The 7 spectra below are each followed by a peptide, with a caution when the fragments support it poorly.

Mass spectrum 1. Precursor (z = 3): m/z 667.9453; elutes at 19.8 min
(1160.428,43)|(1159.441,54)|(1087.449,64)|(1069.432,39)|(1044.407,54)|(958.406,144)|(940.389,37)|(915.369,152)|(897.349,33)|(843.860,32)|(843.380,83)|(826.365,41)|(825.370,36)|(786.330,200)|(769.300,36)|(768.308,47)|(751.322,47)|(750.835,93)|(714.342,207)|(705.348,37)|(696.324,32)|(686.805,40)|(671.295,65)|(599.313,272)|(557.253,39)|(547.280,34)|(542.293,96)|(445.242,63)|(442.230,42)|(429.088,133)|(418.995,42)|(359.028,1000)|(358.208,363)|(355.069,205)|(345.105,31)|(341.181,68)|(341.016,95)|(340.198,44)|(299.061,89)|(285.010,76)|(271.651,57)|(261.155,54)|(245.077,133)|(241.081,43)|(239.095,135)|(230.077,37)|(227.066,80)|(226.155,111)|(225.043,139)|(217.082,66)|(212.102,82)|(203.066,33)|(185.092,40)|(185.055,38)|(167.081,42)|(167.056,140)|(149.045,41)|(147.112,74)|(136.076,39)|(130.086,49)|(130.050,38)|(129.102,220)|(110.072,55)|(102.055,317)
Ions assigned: y_1 +K (147.112) | y_2 +N (261.155) | y_3 +P (358.208) | y_4 +S (445.242) | y_5 +P (542.293) | y_5++ (271.651) | y_6 +G (599.313) | y_7 +D (714.342) | y_8 +E (843.380) | y_9 +D (958.406) | y_10 +E (1087.449) | b_2 +KP (226.155) | b_4 +SE (442.230) | b_5 +N[Deamidated] (557.253) | b_6 +N (671.295) | b_7 +D (786.330) | b_8 +E (915.369) | b_9 +E (1044.407) | b_10 +D (1159.441) | y_1-H2O (129.102) | y_1-NH3 (130.086) | y_3-H2O (340.198) | y_3-NH3 (341.181) | y_7-H2O (696.324) | y_8-H2O (825.370) | y_8-NH3 (826.365) | y_9-H2O (940.389) | y_10-H2O (1069.432) | b_7-H2O (768.308) | b_7-NH3 (769.300) | b_8-H2O (897.349) | int. PS-H2O (167.081) | int. PS (185.092) | int. PN (212.102) | int. SE (217.082) | int. EN[Deamidated]-H2O (227.066) | int. N[Deamidated]N (230.077) | int. EN[Deamidated] (245.077) | int. N[Deamidated]ND (345.105) | Imm-E (102.055)
Possible identities:
1) KPSEN[Deamidated]NDEEDEDGPSPNK (confidence 0.85)
2) KPSENN[Deamidated]DEEDEDGPSPNK (confidence 0.15)
The site of the modification is ambiguous.
Modified residues: deamidation on N5 | Residues the ladder does not order: K1-P2, S3-E4

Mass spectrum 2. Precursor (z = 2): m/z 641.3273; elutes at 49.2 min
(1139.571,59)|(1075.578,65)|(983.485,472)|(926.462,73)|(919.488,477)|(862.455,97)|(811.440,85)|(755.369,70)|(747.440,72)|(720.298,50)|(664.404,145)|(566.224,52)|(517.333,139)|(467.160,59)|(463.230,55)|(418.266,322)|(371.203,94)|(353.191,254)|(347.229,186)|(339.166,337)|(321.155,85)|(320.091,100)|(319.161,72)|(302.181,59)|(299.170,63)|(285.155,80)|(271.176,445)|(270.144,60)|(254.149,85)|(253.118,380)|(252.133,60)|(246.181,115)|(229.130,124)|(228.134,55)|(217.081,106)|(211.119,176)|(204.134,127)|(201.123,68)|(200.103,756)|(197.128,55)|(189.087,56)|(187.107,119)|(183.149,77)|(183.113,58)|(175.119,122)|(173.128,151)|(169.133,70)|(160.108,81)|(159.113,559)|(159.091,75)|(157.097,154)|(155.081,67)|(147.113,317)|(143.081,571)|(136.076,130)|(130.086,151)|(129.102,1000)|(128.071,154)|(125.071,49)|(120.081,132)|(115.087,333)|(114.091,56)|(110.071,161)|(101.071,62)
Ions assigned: y_1 +K (147.113) | y_2 +V (246.181) | y_3 +T (347.229) | y_4 +A (418.266) | y_5 +V (517.333) | y_6 +F (664.404) | y_7 +M[Oxidation] (811.440) | y_8 +D (926.462) | y_9 +G (983.485) | y_11 +GV (1139.571) | b_2 +AA (143.081) | b_3 +G (200.103) | b_4 +V (299.170) | y_1-H2O (129.102) | y_1-NH3 (130.086) | y_7-CH4SO (747.440) | y_9-CH4SO (919.488) | y_11-CH4SO (1075.578) | b_2-H2O (125.071) | a_2 (115.087) | a_4 (271.176) | int. AGV (228.134) | int. AGVG (285.155) | int. GDM[Oxidation] (320.091) | int. GDM[Oxidation]F (467.160) | Imm-F (120.081)
Possible identities:
1) AAGVGDM[Oxidation]FVATVK (confidence 0.99)
Modified residues: oxidation on M7 | Protein: Large ribosomal subunit protein uL14 (RpL23, P48159) | Residues: 54-66 | Peptide ends: one end was not made by the enzyme | Residues the ladder does not order: none

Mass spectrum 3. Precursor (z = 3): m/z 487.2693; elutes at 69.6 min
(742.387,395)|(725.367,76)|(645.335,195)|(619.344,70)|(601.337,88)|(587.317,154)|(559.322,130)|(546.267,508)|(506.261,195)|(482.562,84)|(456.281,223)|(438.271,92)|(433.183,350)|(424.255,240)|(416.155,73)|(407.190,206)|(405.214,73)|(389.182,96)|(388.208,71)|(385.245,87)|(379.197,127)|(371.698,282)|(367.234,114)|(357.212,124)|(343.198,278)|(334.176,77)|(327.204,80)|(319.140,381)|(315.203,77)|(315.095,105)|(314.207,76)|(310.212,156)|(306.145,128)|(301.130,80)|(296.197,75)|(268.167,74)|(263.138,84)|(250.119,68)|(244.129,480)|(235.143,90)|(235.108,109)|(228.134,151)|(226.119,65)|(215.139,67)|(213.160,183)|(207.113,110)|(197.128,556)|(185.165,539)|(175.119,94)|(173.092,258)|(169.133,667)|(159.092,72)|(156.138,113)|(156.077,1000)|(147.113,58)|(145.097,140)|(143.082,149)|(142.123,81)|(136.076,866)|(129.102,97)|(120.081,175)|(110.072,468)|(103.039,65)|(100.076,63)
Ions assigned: y_1 +H (156.077) | y_2 +Y (319.140) | y_3 +N (433.183) | y_4 +I (546.267) | y_5 +V (645.335) | y_6 +P (742.387) | y_6++ (371.698) | b_2 +VI (213.160) | b_3 +T (314.207) | b_4 +A (385.245) | b_5 +A (456.281) | b_6 +Y (619.344) | y_2-H2O (301.130) | y_3-NH3 (416.155) | y_6-NH3 (725.367) | b_3-H2O (296.197) | b_4-H2O (367.234) | b_5-H2O (438.271) | b_6-H2O (601.337) | a_2 (185.165) | int. AA (143.082) | int. TA-CO (145.097) | int. VP-CO (169.133) | int. TA (173.092) | int. VP (197.128) | int. AY-CO (207.113) | int. IT (215.139) | int. TAA-H2O (226.119) | int. IN (228.134) | int. AY (235.108) | int. YV-CO (235.143) | int. TAA (244.129) | int. YV (263.138) | int. AAY (306.145) | int. PVI (310.212) | int. VIN (327.204) | int. AYV (334.176) | int. ITAA (357.212) | int. AAYV (405.214) | int. TAAY (407.190) | int. PVIN (424.255) | int. PVINY (587.317) | Imm-H (110.072) | Imm-Y (136.076)
Possible identities:
1) VITAAYVPVINYH (confidence 0.99)
Modified residues: none | Protein: Caper, isoform A (Caper, Q9VM49) | Residues: 560-572 | Peptide ends: one end was not made by the enzyme | Residues the ladder does not order: V1-I2

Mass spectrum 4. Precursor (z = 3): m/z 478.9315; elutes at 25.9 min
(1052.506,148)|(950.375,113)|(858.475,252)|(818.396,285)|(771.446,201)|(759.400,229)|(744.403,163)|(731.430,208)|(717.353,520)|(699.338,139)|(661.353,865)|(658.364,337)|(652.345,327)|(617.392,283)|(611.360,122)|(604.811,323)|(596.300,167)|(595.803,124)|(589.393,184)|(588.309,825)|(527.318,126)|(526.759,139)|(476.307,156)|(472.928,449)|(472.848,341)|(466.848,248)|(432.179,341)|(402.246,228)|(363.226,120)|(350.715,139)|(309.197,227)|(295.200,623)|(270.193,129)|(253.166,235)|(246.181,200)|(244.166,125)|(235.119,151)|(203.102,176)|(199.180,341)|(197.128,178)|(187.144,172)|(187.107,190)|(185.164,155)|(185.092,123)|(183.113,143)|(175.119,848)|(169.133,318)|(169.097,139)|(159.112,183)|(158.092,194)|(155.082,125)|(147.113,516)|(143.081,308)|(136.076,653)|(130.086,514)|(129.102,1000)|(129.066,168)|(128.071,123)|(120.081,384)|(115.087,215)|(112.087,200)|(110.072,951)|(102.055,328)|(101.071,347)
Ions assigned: y_1 +R (175.119) | y_3 +NL (402.246) | y_5 +GE (588.309) | y_6 +E (717.353) | y_7 +T (818.396) | y_9 +PH (1052.506) | y_9++ (526.759) | y_10++ +R (604.811) | y_11++ +L (661.353) | b_5 (617.392) | b_5++ (309.197) | y_1-NH3 (158.092) | y_2-H2O (270.193) | y_6-H2O (699.338) | y_10-H2O++ (595.803) | y_10-NH3++ (596.300) | y_11-H2O++ (652.345) | b_6-H2O++ (350.715) | a_2 (199.180) | a_5 (589.393) | precursor-H2O+++ (472.928) | int. PH (235.119) | Imm-E (102.055) | Imm-H (110.072) | Imm-R-NH3 (112.087)
Possible identities:
1) ILRPHTEGENLR (confidence 0.99)
Modified residues: none | Peptide ends: one end was not made by the enzyme | Residues the ladder does not order: P4-H5, G8-E9, N10-L11

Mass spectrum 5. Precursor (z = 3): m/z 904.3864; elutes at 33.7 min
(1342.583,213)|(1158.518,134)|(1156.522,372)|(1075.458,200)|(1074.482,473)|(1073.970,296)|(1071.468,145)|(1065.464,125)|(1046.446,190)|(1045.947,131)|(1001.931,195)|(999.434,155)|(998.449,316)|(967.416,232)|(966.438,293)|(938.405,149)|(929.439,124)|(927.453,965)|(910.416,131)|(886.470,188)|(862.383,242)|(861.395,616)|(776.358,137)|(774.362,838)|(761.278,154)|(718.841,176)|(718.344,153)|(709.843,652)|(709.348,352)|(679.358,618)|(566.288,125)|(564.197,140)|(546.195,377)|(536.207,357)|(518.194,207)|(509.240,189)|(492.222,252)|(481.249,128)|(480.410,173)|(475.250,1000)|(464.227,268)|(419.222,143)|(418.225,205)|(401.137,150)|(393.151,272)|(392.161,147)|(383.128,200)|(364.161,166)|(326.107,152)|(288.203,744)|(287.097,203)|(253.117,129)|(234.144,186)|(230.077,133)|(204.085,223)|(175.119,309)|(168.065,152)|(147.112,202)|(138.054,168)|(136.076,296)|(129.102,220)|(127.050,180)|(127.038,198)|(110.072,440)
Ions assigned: y_1 +K (147.112) | y_2 +S (234.144) | y_4 +PS (418.225) | y_5 +G (475.250) | y_8 +PSD (774.362) | y_9 +S (861.395) | y_10 +H (998.449) | y_12 +SA (1156.522) | y_21++ (966.438) | y_22++ +A (1001.931) | y_24++ +GS (1073.970) | b_3 +GN[Deamidated]G (230.077) | b_4 +G (287.097) | b_6 +GG (401.137) | b_7 +Y (564.197) | y_1-H2O (129.102) | y_24-NH3++ (1065.464) | b_5-H2O (326.107) | b_6-H2O (383.128) | b_7-H2O (546.195) | b_10-H2O (761.278) | a_7 (536.207) | Imm-H (110.072) | Imm-Y (136.076)
Possible identities:
1) GN[Deamidated]GGGGYGSAGGSESTASVSAHSPSDGPSSK selected as M+1 (confidence 0.90)
Modified residues: deamidation on N2 | Protein: ATP-dependent RNA helicase DDX42 (DmRH27, Q9VTC1) | Residues: 680-710 | Residues the ladder does not order: G1-G3, G8-S9, G11-V19, S20-A21, P24-D26, P28-S29

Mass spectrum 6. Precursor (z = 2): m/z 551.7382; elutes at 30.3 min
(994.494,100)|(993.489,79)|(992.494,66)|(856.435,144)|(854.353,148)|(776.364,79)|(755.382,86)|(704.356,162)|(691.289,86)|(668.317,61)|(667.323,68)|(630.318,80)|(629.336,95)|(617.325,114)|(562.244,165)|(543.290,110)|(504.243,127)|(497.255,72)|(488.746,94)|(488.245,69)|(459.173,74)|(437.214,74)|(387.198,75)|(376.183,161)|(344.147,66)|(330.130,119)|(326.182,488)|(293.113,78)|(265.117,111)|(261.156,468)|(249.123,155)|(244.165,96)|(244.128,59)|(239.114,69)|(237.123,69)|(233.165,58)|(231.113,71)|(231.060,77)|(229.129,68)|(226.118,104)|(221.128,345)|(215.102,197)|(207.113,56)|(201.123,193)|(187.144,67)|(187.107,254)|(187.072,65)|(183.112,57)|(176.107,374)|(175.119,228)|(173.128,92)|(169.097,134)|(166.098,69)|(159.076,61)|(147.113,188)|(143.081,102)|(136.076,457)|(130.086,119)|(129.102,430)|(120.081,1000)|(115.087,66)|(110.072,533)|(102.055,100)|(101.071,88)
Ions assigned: y_1 +K (147.113) | y_2 +N (261.156) | y_3 +N[Deamidated] (376.183) | y_5 +GE (562.244) | y_6 +E (691.289) | y_7 +Y (854.353) | b_2 +FT (249.123) | y_1-H2O (129.102) | y_1-NH3 (130.086) | y_2-NH3 (244.128) | b_2-H2O (231.113) | a_2 (221.128) | Imm-E (102.055) | Imm-F (120.081) | Imm-Y (136.076)
Possible identities:
1) FTYEGEN[Deamidated]NK (confidence 0.95)
Modified residues: deamidation on N7 | Residues the ladder does not order: F1-T2, G5-E6

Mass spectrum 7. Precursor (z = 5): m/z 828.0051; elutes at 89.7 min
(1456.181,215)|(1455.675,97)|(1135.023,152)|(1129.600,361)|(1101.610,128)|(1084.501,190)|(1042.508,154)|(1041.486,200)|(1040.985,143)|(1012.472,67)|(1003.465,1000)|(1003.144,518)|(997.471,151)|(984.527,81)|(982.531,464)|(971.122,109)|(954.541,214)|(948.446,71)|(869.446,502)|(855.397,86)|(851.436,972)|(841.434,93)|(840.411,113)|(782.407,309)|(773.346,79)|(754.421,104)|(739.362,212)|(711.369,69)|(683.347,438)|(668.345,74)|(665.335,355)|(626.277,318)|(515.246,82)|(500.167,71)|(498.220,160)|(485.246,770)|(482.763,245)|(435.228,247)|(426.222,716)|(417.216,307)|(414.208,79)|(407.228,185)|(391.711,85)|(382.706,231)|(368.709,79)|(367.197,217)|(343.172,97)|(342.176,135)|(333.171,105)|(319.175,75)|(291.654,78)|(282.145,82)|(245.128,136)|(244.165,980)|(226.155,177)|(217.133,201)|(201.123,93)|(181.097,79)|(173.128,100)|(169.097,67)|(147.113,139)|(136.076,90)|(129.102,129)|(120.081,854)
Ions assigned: y_1 +K (147.113) | b_2 +LS (201.123) | y_1-H2O (129.102) | y_16-NH3++ (855.397) | y_18-NH3++ (948.446) | a_2 (173.128) | Imm-Y (136.076)
Possible identities:
1) LSNTSVGSYPVEPAVAVRSSIADARGTLQLGYDTDSGSEK with a calcium ion in place of two protons (+37.947 Da) (unlocalised) (confidence 0.40)

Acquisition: Sample species: Drosophila melanogaster. The peptides result from digestion with trypsin. Instrument: Q Exactive; fragmentation: HCD.